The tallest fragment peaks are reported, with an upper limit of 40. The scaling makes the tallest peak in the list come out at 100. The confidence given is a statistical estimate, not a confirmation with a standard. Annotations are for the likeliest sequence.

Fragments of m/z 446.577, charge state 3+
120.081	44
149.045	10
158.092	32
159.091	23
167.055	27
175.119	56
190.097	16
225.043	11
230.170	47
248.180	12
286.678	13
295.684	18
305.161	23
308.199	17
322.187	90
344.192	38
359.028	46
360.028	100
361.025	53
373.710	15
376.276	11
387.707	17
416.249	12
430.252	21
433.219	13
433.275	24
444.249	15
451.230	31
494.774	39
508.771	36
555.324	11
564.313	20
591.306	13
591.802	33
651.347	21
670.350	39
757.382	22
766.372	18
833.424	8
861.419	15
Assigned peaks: [(175.119, "y1"), (322.187, "y2"), (451.230, "y3"), (564.313, "y4"), (651.347, "y5"), (766.372, "y6"), (416.249, "b1"), (286.678, "b2++"), (344.192, "b3++"), (387.707, "b4++"), (444.249, "b5++"), (508.771, "b6++"), (158.092, "y1-NH3"), (305.161, "y2-NH3"), (433.219, "y3-H2O"), (555.324, "b2-NH3"), (670.350, "b3-NH3"), (757.382, "b4-NH3"), (120.081, "immonium F"), (159.091, "immonium W"), (230.170, "intact tag")]
First choice: [TMT6plex]-WRDSLEFR
Confidence: 0.99
Formula: C58[13C]4H93N16[15N]O16; Cleavages seen: 7 of 7; Species: Homo sapiens; Neutral mass: 1336.709 Da; Stretches of unproven order: none

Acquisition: The analysed material came from Homo sapiens. Sample details: material: lung tissue; clinical group: never-smoker lung adenocarcinoma without EGFR or ALK alteration; extract: tryptic peptides, high-pH reversed-phase fraction, global proteome; fraction: 22. The protein sample was treated with trypsin for digestion. Measured on Q Exactive (HCD).